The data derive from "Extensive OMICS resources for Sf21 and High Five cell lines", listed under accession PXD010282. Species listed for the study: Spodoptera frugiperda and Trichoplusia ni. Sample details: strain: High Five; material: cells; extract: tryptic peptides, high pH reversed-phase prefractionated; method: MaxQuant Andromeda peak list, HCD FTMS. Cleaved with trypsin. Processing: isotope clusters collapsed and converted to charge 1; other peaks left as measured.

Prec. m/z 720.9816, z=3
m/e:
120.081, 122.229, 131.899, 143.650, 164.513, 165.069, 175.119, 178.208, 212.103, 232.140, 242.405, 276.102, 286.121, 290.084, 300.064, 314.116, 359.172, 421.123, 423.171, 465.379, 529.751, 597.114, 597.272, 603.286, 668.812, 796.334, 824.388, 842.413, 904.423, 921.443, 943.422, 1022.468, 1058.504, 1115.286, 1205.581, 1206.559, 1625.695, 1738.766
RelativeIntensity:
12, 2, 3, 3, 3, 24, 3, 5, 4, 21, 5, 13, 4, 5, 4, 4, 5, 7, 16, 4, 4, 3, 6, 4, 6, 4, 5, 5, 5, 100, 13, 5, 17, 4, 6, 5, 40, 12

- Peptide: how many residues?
  Peptide length = 17 residues.

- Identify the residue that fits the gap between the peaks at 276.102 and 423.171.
  Gap 147.069: phenylalanine (F), residue mass 147.068.

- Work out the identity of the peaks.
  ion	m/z
y1	175.119
y2	232.140
y5	597.272
y7	824.388
y8	921.443
y9	1058.504
y9^2	529.751
y10	1205.581
y10^2	603.286
y11^2	668.812
y13	1625.695
y14	1738.766
y15^2	943.422
b2	276.102
b3	423.171
y8-NH3	904.423
b2-CH4SO	212.103
b3-CH4SO	359.172
int(C[Carbamidomethyl]E)	290.084
int(C[Carbamidomethyl]EM)	421.123
imm. F	120.081

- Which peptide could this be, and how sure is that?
  M[Oxidation]QFIC[Carbamidomethyl]EMFHPNIYSDGR
Probability: 0.99